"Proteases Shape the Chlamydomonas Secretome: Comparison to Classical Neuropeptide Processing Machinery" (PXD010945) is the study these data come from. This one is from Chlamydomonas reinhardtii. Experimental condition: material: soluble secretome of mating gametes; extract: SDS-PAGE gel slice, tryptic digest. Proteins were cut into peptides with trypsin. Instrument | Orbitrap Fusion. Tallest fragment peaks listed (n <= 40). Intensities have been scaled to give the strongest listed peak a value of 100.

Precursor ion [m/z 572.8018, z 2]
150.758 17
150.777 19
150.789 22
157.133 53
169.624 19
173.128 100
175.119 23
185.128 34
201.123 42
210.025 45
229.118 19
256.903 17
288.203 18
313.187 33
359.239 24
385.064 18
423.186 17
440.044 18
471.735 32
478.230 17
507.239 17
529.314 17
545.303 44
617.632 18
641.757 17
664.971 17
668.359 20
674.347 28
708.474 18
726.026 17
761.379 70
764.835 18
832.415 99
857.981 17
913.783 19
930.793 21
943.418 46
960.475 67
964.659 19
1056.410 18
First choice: ALQASEGELAR
ID confidence: 99%
Alternatives: none
Modifications: none
Chemical formula: C47H81N15O18
Calculated mass: 1143.5884 Da
Precursor mass error: +0.6 ppm
Cleavages seen: 7 of 10
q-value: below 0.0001
Order taken from the database: A1-L2, G7-E8, L9-A10
Annotated peaks:
y1 175.119
y3 359.239
y5 545.303
y6 674.347
y7 761.379
y8 832.415
y9 960.475
b2 185.128
b3 313.187
y9-H2O^2+ 471.735
a2 157.133